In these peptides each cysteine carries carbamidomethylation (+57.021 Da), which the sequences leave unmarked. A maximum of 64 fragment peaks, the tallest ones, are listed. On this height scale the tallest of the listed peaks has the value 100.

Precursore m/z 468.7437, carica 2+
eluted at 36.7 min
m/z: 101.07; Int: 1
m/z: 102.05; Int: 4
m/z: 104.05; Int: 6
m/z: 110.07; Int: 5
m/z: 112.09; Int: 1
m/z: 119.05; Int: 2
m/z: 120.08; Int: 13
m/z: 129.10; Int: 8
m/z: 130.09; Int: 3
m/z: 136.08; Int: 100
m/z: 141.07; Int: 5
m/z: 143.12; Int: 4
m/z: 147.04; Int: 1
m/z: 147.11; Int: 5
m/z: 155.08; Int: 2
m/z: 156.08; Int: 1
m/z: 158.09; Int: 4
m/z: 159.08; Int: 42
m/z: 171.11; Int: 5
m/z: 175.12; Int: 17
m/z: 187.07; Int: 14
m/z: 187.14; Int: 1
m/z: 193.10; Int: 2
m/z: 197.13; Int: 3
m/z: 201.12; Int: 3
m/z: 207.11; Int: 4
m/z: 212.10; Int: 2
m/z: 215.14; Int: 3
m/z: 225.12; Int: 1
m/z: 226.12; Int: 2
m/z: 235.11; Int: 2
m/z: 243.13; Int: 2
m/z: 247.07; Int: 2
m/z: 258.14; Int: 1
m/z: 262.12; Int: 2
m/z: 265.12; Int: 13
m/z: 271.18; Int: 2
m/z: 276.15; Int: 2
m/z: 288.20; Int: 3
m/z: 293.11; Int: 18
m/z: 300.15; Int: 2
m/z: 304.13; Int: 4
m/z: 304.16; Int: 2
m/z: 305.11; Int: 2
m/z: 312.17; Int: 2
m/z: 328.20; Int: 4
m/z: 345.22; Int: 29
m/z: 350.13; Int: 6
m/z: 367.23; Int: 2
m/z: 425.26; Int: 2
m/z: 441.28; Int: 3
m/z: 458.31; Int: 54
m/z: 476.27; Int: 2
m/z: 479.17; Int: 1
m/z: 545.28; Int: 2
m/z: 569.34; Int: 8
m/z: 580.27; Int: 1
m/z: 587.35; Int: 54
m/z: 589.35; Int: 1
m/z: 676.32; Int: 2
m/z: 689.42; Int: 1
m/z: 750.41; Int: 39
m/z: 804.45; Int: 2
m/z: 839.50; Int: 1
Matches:
1. DAYEIGIR, 99%
Modified residues: none | Chemical formula: C41H65N11O14 | Monoisotopic mass: 935.4712 Da | Matched intensity: 82% | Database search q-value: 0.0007 | Protein: Betaine--homocysteine S-methyltransferase 1-like (LOC116294619, A0A6P8HSE7) | Measured neutral mass: 935.473 Da
Assignments:
102.05  E immonium
112.09  R-NH3 immonium
136.08  Y immonium
143.12  internal IG-CO
158.09  y(1)-NH3
159.08  a(2)
171.11  internal IG
175.12  y(1)
187.07  b(2)
207.11  internal AY-CO
215.14  internal EI-CO
225.12  internal EI-H2O
235.11  internal AY
243.13  internal EI
265.12  internal YE-CO
271.18  y(2)-NH3
288.20  y(2)
293.11  internal YE
300.15  internal EIG
328.20  y(3)-NH3
345.22  y(3)
350.13  b(3)
441.28  y(4)-NH3
458.31  y(4)
479.17  b(4)
569.34  y(5)-H2O
587.35  y(5)
750.41  y(6)

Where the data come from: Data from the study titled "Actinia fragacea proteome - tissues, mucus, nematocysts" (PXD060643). Material from Actinia fragacea was analysed. Recorded for this sample: extract: SDT buffer protein extract, trypsin digest. Peptides were generated by digestion with trypsin. Data acquired on Q Exactive HF.